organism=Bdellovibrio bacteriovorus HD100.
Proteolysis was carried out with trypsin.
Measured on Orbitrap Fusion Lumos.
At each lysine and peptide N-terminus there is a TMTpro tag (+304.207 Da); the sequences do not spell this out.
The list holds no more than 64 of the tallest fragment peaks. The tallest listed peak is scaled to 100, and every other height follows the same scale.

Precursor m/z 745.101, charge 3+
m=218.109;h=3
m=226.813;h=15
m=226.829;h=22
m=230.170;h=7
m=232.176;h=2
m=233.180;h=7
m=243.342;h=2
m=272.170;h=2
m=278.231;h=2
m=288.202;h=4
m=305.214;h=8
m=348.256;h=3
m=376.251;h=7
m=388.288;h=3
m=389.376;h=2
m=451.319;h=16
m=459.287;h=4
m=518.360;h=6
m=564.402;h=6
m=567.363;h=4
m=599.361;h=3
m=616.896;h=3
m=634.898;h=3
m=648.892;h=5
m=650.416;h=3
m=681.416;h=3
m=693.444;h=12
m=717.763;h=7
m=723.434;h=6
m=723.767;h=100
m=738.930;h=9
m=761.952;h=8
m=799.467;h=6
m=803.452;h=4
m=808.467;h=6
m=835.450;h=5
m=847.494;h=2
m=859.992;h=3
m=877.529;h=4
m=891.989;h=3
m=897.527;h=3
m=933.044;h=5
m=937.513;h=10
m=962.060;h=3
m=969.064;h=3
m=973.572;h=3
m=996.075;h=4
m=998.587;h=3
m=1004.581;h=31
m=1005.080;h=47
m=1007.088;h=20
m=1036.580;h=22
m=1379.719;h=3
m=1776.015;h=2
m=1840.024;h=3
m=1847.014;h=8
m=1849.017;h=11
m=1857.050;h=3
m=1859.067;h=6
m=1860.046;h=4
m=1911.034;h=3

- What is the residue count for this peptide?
  A total of 11 residues.

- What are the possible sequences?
  1) AM[Oxidation]IEKVEDELK (confidence 99%)

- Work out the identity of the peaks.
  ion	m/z
cleaved tag	305.214
a1	348.256
b1	376.251
y1	451.319
b2-CH4SO	459.287
y2	564.402
b5(2+)	599.361
b6(2+)	648.892
y3	693.444
precursor-CH4SO(3+)	723.767
y8(2+)	799.467
y4	808.467
b9(2+)	835.450
y9-NH3(2+)	847.494
b10(2+)	891.989
y5	937.513
y6	1036.580
y10-H2O	1840.024